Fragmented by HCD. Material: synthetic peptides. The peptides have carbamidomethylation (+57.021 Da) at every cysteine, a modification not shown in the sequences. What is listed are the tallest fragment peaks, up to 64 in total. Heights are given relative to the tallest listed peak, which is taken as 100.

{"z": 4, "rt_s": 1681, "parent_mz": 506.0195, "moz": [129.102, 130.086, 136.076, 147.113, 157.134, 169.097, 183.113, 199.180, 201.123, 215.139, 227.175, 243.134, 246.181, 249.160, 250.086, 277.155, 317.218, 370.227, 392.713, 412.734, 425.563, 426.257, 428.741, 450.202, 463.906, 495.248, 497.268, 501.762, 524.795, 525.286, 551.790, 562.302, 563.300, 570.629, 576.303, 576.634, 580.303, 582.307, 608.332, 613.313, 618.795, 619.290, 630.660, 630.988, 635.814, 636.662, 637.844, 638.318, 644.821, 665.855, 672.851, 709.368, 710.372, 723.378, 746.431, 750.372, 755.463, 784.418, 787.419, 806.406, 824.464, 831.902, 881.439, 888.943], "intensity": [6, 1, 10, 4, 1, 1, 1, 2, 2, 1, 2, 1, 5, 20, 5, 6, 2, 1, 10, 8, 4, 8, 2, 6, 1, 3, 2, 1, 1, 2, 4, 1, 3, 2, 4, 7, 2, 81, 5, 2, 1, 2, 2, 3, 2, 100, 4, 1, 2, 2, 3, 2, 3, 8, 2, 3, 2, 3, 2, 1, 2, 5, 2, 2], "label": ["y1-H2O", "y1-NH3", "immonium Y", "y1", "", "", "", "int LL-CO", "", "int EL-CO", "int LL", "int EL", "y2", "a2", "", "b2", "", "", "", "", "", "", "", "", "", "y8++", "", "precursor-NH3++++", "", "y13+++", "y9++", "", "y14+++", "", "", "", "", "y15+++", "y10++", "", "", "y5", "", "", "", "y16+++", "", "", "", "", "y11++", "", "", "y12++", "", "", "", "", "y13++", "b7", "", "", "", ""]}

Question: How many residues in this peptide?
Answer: It has 17 residues.

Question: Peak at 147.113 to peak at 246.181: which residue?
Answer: The two peaks differ by 99.068; this matches valine (V), residue mass 99.068.

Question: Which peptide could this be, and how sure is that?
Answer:
- IYGNKTELLVDRDEEVK [confident, 99%]

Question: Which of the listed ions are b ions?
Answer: b2 and b7.

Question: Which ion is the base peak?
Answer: Ion y16+++ is the peak at m/z 636.662: the last 16 residues (YGNKTELLVDRDEEVK), charge 3+.

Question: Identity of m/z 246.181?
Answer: m/z 246.181 is identified as y2, representing the last 2 residues (VK), charge 1+.

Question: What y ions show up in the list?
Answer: y1, y2, y5, y8, y9, y10, y11, y12, y13, y14, y15 and y16.